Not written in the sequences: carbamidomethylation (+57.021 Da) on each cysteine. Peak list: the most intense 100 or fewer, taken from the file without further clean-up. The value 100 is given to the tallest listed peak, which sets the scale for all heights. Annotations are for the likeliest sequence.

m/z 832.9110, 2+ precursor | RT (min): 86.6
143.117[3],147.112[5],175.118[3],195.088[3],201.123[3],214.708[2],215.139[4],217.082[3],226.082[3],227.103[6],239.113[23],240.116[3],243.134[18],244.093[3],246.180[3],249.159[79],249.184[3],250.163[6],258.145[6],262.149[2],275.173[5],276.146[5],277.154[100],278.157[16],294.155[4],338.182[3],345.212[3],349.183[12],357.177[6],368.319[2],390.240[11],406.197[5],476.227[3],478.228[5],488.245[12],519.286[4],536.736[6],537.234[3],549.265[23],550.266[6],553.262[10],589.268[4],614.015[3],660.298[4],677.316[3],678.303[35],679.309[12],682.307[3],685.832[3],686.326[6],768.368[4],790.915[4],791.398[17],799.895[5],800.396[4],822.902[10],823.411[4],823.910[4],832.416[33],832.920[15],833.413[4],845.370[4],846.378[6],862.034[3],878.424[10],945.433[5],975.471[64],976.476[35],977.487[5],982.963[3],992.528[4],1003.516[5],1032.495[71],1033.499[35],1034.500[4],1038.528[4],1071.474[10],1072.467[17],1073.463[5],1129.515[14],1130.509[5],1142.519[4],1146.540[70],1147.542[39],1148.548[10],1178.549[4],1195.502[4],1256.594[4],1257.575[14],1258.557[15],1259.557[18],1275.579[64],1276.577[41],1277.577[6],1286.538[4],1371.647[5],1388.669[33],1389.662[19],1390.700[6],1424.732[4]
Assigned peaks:
* 175.118 = y1
* 262.149 = y2
* 349.183 = y3
* 478.228 = y4
* 549.265 = y5
* 678.303 = y6
* 791.398 = y7
* 878.424 = y8
* 975.471 = y9
* 488.245 = y9 2+
* 1032.495 = y10
* 1146.540 = y11
* 1275.579 = y12
* 1388.669 = y13
* 277.154 = b2
* 390.240 = b3
* 519.286 = b4
* 660.298 = y6-H2O
* 1129.515 = y11-NH3
* 1257.575 = y12-H2O
* 1258.557 = y12-NH3
* 1371.647 = y13-NH3
* 685.832 = y13-H2O 2+
* 686.326 = y13-NH3 2+
* 249.159 = a2
* 201.123 = internal SI
* 215.139 = internal IE-CO
* 217.082 = internal ES
* 226.082 = internal EN-H2O
* 243.134 = internal IE
* 244.093 = internal EN
* 357.177 = internal IEN
* 406.197 = internal YIE
* 250.163 = a2 iso1
* 278.157 = b2 iso1
* 550.266 = y5 iso1
* 679.309 = y6 iso1
* 976.476 = y9 iso1
* 977.487 = y9 iso2
* 1033.499 = y10 iso1
* 1034.500 = y10 iso2
* 1147.542 = y11 iso1
* 1148.548 = y11 iso2
* 1259.557 = y12-NH3 iso1
* 1276.577 = y12 iso1
* 1277.577 = y12 iso2
* 1389.662 = y13 iso1
Likeliest peptide: IYIENGPSIEAESSR
Certainty: 0.99
Alternative assignments: none
Elemental formula: C71H113N19O27; Calculated mass: 1663.8053 Da; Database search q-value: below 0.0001; Observed mass: 1663.807 Da

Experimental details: Sample details: organism: Bdellovibrio bacteriovorus; material: cells; extract: whole cell extract; method: Q Exactive, HCD, 120 min gradient. The peptides come from proteins digested with trypsin. Fragmentation mode: HCD.